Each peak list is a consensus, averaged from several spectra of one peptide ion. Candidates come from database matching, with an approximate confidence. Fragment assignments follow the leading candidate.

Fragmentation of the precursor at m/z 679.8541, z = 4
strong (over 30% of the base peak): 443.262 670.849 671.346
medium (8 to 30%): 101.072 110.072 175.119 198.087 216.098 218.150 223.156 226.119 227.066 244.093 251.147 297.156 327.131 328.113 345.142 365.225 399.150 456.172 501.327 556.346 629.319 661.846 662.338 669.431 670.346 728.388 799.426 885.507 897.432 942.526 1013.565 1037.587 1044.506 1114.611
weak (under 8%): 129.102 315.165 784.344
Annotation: 110.072 = Imm-H | 175.119 = y1 | 315.165 = b5²⁺ | 629.319 = b5 | 728.388 = b6 | 799.426 = b7 | 1037.587 = y10
First choice: RNMINVALN(deam)N(deam)GTLQ(deam)HPVKGVHTGSR - toss-up, 55%; alternatively something unlisted - toss-up, 45%

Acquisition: The sample originates from Escherichia coli. Frag. method: HCD.